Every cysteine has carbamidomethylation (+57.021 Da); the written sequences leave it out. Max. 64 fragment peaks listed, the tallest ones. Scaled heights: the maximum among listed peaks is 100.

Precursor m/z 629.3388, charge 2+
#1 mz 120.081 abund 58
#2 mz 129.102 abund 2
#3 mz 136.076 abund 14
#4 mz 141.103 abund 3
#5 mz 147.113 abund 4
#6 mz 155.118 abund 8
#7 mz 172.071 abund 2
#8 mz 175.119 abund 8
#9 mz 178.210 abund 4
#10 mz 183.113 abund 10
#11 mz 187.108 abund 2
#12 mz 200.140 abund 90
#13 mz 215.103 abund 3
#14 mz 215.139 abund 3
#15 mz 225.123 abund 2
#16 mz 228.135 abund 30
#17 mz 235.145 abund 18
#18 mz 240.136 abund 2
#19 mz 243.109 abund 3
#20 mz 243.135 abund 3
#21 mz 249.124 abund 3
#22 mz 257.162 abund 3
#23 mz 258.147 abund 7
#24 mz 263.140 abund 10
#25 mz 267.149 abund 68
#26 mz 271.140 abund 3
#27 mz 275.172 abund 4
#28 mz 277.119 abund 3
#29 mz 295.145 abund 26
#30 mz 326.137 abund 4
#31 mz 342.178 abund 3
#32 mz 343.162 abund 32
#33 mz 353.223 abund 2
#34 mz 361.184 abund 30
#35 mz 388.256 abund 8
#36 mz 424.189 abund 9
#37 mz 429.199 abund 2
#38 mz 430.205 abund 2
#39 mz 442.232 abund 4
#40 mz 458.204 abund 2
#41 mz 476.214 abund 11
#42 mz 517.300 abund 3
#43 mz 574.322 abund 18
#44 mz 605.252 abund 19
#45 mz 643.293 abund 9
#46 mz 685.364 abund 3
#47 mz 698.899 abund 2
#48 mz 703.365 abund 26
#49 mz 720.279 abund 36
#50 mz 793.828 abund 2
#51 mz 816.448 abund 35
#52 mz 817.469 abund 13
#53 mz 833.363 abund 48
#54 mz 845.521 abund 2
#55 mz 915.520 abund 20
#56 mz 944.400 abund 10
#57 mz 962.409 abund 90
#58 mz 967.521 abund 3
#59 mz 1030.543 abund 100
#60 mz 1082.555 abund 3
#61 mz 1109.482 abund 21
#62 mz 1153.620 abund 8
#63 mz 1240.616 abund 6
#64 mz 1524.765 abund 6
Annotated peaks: y_1 +K (147.113) | y_2 +Q (275.172) | y_3 +L (388.256) | y_4 +E (517.300) | y_5 +G (574.322) | y_6 +E (703.365) | y_7 +I (816.448) | y_8 +V (915.520) | y_9 +D (1030.543) | b_2 +NI (228.135) | b_3 +D (343.162) | b_4 +V (442.232) | y_1-H2O (129.102) | y_2-H2O (257.162) | y_2-NH3 (258.147) | b_3-NH3 (326.137) | a_2 (200.140) | internal IEGE (429.199)
Sequence: NIDVIEGELQK - 99%
Modifications: none
Formula: C54H92N14O20
Calculated monoisotopic mass: 1256.6612 Da
Bonds covered: 9 of 10
From protein: Uncharacterized protein LOC113502899 isoform X1 (LOC113502899, A0A7E5WI57)
Protein's organism: Trichoplusia ni
Residues whose order the peaks leave open: N1-I2

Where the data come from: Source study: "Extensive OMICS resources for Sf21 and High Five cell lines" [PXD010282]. Species listed for the study: Spodoptera frugiperda and Trichoplusia ni. The sample was digested using trypsin. The peak lists were processed by MaxQuant, which moves fragments of known charge to their 1+ m/z.